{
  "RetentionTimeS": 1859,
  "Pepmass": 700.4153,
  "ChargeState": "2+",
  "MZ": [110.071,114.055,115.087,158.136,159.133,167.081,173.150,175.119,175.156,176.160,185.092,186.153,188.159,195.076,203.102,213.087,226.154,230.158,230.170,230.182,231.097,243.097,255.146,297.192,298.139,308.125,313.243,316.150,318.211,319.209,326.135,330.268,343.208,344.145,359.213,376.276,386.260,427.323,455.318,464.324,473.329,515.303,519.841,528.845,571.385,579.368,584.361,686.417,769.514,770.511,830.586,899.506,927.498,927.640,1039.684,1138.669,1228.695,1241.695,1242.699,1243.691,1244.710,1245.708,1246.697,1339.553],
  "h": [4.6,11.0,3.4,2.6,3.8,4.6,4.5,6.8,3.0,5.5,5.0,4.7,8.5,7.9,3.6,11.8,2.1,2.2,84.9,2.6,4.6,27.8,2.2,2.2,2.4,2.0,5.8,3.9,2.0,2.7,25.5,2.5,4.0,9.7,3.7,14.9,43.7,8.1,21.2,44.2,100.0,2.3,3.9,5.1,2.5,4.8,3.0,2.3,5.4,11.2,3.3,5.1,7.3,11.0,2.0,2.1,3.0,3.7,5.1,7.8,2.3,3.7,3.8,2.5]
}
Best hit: (+42.01)-AETEPK(+229.16)PK(+229.16), 0.99
PTMs: acetylation on the N-terminus, a TMT 6/10/11-plex tag on K6 and a TMT 6/10/11-plex tag on K8; Elemental formula: C57[13C]8H108N12[15N]2O19; Theoretical neutral mass: 1398.8124 Da; Precursor error: +2.6 ppm; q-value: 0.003; Protein's organism: Pisum sativum
Assigned peaks:
b1+: 114.055
internal ET-CO: 203.102
internal ET-H2O: 213.087
cleaved tag: 230.170
internal ET: 231.097
b2+: 243.097
a3+: 316.150
b3-H2O+: 326.135
b3+: 344.145
y1+: 376.276
y2-H2O+: 455.318
y4++: 464.324
y2+: 473.329
y5-H2O++: 519.841
y5++: 528.845
y6++: 579.368
internal EPK(+229.16): 584.361
y3+: 830.586
a6+: 899.506
b6+: 927.498
y4+: 927.640

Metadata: Species of origin: Lathyrus oleraceus subsp. oleraceus. The sample: material: seed protein isolate. Proteolytic enzyme: trypsin. Spectra from Q Exactive, fragmentation method HCD.